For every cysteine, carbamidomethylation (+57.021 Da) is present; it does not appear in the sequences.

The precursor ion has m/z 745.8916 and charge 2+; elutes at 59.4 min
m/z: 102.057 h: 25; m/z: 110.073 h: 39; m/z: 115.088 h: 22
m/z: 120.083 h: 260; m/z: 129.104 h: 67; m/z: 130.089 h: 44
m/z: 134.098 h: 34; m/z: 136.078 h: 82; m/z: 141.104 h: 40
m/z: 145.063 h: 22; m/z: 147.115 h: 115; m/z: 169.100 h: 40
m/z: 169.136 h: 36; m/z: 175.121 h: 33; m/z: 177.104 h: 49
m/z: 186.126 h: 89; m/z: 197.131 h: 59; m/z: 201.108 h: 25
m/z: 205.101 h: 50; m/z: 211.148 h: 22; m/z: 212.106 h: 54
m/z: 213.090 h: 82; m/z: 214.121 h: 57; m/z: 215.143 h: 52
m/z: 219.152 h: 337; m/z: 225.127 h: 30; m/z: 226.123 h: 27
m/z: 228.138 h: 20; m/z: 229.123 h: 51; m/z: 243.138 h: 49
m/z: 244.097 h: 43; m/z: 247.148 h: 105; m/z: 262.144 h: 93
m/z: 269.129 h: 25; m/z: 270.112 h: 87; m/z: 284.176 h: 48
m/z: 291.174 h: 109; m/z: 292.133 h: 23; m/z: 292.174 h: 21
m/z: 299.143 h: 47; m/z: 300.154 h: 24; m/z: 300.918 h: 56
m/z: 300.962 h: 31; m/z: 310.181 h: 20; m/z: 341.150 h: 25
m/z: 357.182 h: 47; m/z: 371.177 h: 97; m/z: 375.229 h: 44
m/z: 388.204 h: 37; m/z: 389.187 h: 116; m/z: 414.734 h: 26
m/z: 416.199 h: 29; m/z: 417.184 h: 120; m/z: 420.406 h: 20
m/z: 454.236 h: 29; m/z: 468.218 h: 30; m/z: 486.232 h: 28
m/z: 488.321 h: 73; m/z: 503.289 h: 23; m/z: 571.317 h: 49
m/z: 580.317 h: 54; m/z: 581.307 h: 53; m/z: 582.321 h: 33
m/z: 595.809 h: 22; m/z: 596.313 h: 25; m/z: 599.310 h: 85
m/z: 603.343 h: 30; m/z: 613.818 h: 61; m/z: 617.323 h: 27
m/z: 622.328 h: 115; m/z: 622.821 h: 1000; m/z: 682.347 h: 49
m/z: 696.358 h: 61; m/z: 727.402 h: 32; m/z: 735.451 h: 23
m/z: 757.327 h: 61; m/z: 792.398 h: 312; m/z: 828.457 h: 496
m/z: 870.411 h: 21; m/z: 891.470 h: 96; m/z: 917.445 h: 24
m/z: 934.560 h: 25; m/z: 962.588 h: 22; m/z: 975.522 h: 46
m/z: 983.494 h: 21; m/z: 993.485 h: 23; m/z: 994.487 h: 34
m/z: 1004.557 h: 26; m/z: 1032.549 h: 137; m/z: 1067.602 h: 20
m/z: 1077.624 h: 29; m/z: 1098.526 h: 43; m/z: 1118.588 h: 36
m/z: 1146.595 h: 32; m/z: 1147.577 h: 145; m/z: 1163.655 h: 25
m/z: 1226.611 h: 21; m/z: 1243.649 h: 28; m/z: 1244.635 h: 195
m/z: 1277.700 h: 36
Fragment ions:
622.821	y11++
828.457	y7
219.152	a2
120.083	immonium F
1244.635	y11
1147.577	y10
1032.549	y9
417.184	internal FPN[Deamidated]G
147.115	y1
247.148	b2
262.144	y2
270.112	internal PN[Deamidated]G
213.090	internal PN[Deamidated]
129.104	y1-H2O
696.358	y12++
613.818	y11-H2O++
229.123	internal DL
205.101	internal GF
177.104	internal GF-CO
682.347	internal PQDLLD
357.182	internal QDL
975.522	y8
130.089	y1-NH3
375.229	y3
244.097	internal QD
603.343	y5
454.236	internal PQDL
226.123	internal PQ
414.734	y7++
341.150	internal PQD
1226.611	y11-H2O
Top candidate: VFPN[Deamidated]GFPQDLLDK [0.99]
PTMs: deamidation on N4; Elemental formula: C70H103N15O21; Precursor mass error: +15.7 ppm; Bond coverage: 10 of 12; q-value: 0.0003; Protein: Phosphopentomutase (deoB, A0A4R9CID2); Location: 100-112; Protein's organism: Carnobacterium divergens; Measured neutral mass: 1489.769 Da; Order not fixed by the main ion series: P7-Q8, D9-L10

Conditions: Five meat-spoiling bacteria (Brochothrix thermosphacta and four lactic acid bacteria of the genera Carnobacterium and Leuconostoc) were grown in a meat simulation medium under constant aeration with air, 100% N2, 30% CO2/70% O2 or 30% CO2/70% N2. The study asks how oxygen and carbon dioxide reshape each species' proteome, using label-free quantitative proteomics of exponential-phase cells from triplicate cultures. Conditions of this sample: material: bacterial cells; medium: meat simulation medium; time: exponential growth phase. Proteins were cut into peptides with trypsin. The mass spectrometer used was Q Exactive HF-X, with HCD as the fragmentation method.